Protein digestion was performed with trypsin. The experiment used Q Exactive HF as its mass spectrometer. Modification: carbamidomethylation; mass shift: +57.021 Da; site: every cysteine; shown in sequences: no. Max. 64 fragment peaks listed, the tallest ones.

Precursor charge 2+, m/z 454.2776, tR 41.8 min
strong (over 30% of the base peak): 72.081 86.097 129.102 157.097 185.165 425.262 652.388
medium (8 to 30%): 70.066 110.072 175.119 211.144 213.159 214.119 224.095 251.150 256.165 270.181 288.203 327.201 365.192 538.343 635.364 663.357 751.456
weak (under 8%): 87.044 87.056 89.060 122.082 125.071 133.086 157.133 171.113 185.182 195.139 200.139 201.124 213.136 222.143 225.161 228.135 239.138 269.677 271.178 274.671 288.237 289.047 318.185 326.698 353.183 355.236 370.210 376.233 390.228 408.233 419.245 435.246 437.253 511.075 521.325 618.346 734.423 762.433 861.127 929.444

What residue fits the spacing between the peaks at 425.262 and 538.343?
A difference of 113.081 is observed; it matches leucine or isoleucine (L/I), residue mass 113.084.

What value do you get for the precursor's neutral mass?
M = (m/z − 1.00728) × 2 = 906.541 Da.

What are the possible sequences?
(carb)-LVNLHLR
Assignment confidence: probable

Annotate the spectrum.
129.102 (a1) | 652.388 (y5) | 86.097 (L/I immonium) | 157.097 (b1) | 72.081 (V immonium) | 425.262 (y3) | 175.119 (y1) | 751.456 (y6) | 538.343 (y4) | 288.203 (y2) | 635.364 (y5-NH3) | 214.119 (int(VN)) | 110.072 (H immonium) | 256.165 (b2) | 327.201 (int(VNL)) | 251.150 (int(LH)) | 365.192 (int(NLH)) | 408.233 (y3-NH3) | 326.698 (y5++) | 200.139 (int(NL-CO)) | 228.135 (int(NL)) | 318.185 (y5-NH3++) | 370.210 (b3) | 376.233 (y6++) | 269.677 (y4++) | 87.056 (N immonium) | 353.183 (b3-NH3) | 271.178 (y2-NH3)

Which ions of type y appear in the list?
y1, y2, y3, y4, y5 and y6.